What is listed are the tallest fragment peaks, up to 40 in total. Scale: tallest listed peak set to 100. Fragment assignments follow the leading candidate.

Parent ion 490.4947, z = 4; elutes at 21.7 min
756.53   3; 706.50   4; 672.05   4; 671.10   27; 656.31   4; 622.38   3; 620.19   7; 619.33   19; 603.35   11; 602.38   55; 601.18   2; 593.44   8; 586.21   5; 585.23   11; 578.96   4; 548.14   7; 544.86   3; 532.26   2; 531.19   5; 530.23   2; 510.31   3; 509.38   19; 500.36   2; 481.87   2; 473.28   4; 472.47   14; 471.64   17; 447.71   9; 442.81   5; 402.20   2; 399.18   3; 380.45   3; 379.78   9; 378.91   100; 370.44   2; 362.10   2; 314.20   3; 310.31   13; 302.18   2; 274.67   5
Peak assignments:
* 531.19 = y5
* 756.53 = y7 +PK
* 378.91 = y7++
* 622.38 = y12++
* 671.10 = y13++ +P
* 447.71 = y13+++
* 362.10 = b3 +HSH
* 548.14 = b5 +GE
* 619.33 = b6 +A
* 310.31 = b6++
* 509.38 = b10++
* 544.86 = b11++ +A
* 602.38 = b12++ +D
* 530.23 = b5-H2O
* 601.18 = b6-H2O
* 471.64 = y9++ or y14+++
* 620.19 = b6 13C
First choice: HSHGEAPSVDADPKLPSSK
Estimated probability: 0.99
Close rivals: none in contention
Modified residues: none | Elemental formula: C83H131N25O30 | Protein: Zinc finger protein 217 (ZNF217, O75362) | Protein positions: 353-371 | Species: Homo sapiens | Order not shown by the fragments: H1-H3, G4-E5, S8-D10, P13-K14, L15-K19

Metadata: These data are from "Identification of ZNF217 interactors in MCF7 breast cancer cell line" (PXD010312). The sample under study is from Homo sapiens. Recorded for this sample: strain: MCF7; material: cells; treatment: pull-down with anti-ZNF217 antibody (RIME). Cleavage enzyme: trypsin. Instrument and fragmentation method: LTQ Orbitrap, CID. Fragment m/z values are accurate only to about 0.5.